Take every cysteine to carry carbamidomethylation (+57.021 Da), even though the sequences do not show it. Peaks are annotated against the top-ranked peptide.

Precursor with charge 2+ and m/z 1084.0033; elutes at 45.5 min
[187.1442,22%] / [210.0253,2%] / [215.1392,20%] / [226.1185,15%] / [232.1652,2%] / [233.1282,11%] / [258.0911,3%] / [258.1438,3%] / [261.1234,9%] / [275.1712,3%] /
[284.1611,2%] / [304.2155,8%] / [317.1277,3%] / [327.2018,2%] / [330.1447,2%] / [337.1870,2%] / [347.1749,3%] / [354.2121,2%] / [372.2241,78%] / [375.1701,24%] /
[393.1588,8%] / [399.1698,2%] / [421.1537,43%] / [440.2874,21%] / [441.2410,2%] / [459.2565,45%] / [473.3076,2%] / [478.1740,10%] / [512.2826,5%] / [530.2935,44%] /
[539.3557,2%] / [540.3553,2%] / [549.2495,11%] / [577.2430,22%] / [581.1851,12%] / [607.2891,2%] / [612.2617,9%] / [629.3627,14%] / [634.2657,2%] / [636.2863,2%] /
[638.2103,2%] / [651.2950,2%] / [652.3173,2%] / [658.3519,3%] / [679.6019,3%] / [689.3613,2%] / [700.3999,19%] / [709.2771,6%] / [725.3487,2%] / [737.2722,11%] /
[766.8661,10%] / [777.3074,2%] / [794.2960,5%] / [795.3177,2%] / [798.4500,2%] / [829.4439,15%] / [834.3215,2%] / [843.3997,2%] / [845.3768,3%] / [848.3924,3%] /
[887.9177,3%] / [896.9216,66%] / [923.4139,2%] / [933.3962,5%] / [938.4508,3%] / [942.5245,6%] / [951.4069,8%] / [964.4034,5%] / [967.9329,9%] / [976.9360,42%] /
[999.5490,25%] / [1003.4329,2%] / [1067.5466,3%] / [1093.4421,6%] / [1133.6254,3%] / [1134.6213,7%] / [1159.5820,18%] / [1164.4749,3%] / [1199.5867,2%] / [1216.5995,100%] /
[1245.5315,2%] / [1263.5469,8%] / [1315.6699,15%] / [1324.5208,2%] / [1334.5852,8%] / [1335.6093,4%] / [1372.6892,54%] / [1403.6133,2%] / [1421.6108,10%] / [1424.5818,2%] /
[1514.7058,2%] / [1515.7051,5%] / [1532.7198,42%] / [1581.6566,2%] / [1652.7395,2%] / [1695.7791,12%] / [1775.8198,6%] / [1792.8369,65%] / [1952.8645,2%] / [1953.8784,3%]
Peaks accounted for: {"y12": 1216.60, "y3": 372.22, "y17^2+": 896.92, "y17": 1792.84, "y14": 1372.69, "y4": 459.26, "y5": 530.29, "internal CPY": 421.15, "y15": 1532.72, "y18^2+": 976.94, "y10": 999.55, "b3": 375.17, "internal PYCGV": 577.24, "a2": 187.14, "b2": 215.14, "y7": 700.40, "y11": 1159.58, "y13": 1315.67, "y8": 829.44, "internal PQ": 226.12, "y6": 629.36, "internal CPYC": 581.19, "y16": 1695.78, "internal PY-28": 233.13, "y15^2+": 766.87, "internal PYCG": 478.17, "internal PY": 261.12, "y18-18^2+": 967.93, "b8": 951.41, "y17-17": 1775.82, "y9": 942.52, "b8-18": 933.40, "y15-17": 1515.71, "y5-18": 512.28, "internal CP": 258.09, "a3": 347.17, "internal CGV": 317.13, "y18 M+1": 1953.88, "y17-18^2+": 887.92, "y2": 275.17, "y16^2+": 848.39, "y2-17": 258.14, "b6": 795.32, "y15-18": 1514.71, "y4-18": 441.24, "y18": 1952.86, "b7-18": 834.32, "b6-18": 777.31, "a8": 923.41, "internal PYCGVG": 634.27, "y3-18": 354.21}
Likeliest peptide: TLCPYCGVGCGLEAVASPQK (secure)
Mods: only the fixed ones
Molecular formula: C91H147N25O30S3
Explained intensity: 82%
Precursor neutral mass: 2165.992 Da
Residues whose order the peaks leave open: T1-L2, Q19-K20

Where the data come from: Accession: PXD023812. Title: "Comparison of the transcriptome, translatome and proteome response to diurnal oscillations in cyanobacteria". In terms of species, the sample is from Synechocystis sp. PCC 6803 substr. GT-I. Sample details: strain: PCC 6803 substrain GT-I; material: cells; medium: BG-11; setting: turbidostat photobioreactor, artificial day-night light regime, 7% CO2. Protease used: trypsin. Fragmentation: HCD; instrument: Q Exactive HF.